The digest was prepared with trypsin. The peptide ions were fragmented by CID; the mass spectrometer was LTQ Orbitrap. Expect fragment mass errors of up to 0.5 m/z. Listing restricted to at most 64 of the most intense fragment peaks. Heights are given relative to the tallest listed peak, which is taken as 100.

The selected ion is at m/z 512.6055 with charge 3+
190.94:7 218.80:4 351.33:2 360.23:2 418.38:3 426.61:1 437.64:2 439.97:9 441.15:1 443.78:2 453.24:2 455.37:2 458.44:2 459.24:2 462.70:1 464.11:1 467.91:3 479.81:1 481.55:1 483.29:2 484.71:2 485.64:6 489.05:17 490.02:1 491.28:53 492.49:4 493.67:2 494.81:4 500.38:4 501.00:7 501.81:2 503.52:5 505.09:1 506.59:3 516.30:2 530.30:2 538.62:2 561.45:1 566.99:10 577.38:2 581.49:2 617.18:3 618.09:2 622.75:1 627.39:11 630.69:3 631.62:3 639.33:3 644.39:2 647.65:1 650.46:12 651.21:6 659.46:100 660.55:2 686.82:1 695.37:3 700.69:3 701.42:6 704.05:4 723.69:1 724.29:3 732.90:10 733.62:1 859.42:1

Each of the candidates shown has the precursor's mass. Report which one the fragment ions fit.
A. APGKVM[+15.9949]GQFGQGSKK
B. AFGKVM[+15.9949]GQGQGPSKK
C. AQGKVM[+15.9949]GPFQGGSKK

B, which is AFGKVM[+15.9949]GQGQGPSKK. b and y ions matched in the spectrum: 6 for A, 16 for B and 6 for C.

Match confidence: very high
Explained peaks:
m/z 516.30: y5
m/z 701.42: y7
m/z 351.33: y7(2+)
m/z 443.78: y9(2+)
m/z 566.99: y11(2+)
m/z 659.46: y13(2+)
m/z 439.97: y13(3+)
m/z 732.90: y14(2+)
m/z 489.05: y14(3+)
m/z 503.52: b5
m/z 650.46: b6
m/z 418.38: b8(2+)
m/z 695.37: b14(2+)
m/z 627.39: y6-NH3